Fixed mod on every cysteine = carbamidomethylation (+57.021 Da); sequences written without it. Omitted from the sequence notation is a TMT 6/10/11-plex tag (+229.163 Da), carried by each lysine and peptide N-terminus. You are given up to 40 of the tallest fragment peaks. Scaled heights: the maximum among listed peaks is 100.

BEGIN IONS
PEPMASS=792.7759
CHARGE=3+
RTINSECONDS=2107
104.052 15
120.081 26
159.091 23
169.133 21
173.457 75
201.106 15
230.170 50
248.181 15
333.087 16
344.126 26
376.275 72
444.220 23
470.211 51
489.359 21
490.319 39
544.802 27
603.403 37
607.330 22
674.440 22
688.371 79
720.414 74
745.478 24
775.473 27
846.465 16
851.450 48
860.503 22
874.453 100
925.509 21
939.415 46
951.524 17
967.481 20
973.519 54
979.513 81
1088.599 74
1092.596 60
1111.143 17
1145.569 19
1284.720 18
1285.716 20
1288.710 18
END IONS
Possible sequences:
1) VDYIMQLPVPMDAALNK (high)
Modifications: only the fixed ones
Monoisotopic mass: 2375.2999 Da
Precursor error: +2.5 ppm
Explained intensity: 53%
Cleavages seen: 12 of 16
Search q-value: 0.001
Source protein: Ubiquitin carboxyl-terminal hydrolase 5 (USP5, P45974)
Residues: 483-499
Organism: Homo sapiens
Stretches of unproven order: V1-Y3, P8-V9, P10-M11
Fragment assignments: 376.275 y1 | 490.319 y2 | 603.403 y3 | 674.440 y4 | 745.478 y5 | 860.503 y6 | 1088.599 y8 | 544.802 y8++ | 1284.720 y10 | 607.330 b3 | 720.414 b4 | 851.450 b5 | 979.513 b6 | 1092.596 b7 | 1288.710 b9 | 951.524 a6 | 344.126 int PMD | 104.052 Imm-M | 230.170 intact tag | 1285.716 y10 isotope
Looks chimeric with: DLTEWVDGCDF (2+), giving 688.371 b4 | 874.453 b5 | 973.519 b6 | 1145.569 b8

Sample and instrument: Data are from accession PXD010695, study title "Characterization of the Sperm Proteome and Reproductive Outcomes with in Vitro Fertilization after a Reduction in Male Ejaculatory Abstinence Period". The sample originates from Homo sapiens. Conditions of this sample: material: sperm from semen; clinical group: normal. Enzyme used for proteolysis: trypsin. Which instrument and fragmentation? Orbitrap Fusion and HCD.